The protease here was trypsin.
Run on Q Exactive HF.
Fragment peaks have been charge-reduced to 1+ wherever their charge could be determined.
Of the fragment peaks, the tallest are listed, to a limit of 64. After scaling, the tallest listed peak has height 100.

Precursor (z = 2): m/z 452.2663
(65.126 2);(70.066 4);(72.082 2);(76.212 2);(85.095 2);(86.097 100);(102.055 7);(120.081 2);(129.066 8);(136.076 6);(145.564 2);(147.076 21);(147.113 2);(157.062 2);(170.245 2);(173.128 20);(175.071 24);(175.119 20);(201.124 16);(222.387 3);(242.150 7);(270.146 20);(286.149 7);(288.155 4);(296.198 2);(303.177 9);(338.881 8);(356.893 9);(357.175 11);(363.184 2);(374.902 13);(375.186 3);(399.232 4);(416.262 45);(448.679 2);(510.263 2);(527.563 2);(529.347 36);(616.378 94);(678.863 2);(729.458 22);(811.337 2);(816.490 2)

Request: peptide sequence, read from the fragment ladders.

Precursor: m/z 452.2663; charge: 2+; neutral mass: 902.518 Da.

y ladder (C-terminus first), start = water + proton (19.018):
y1 175.119: +156.101 = R
y2 303.177: +128.058 = Q
y3 416.262: +113.085 = L/I
y4 529.347: +113.085 = L/I
y5 616.378: +87.031 = S
y6 729.458: +113.080 = L/I
y7 816.490: +87.032 = S
Spacing between the final y ion and MH+: 87.04 = S

b ions: N-terminus first, starting mass one proton (1.007):
b2 175.071: +174.064 = perhaps S + S
b3 288.155: +113.084 = L/I
b4 375.186: +87.031 = S

The matched peptide is SSLSIIQR, calculated mass 902.519 Da. Note that the steps do not separate L from I.

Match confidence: 0.99
Fragment matches: 86.10 = L/I immonium, 147.08 = a2, 157.06 = b2-H2O, 173.13 = int SL-CO, 175.07 = b2, 175.12 = y1, 201.12 = int SL, 242.15 = int IQ, 270.15 = b3-H2O, 286.15 = y2-NH3, 288.16 = b3, 303.18 = y2, 357.18 = b4-H2O, 375.19 = b4, 399.23 = y3-NH3, 416.26 = y3, 529.35 = y4, 616.38 = y5, 729.46 = y6, 816.49 = y7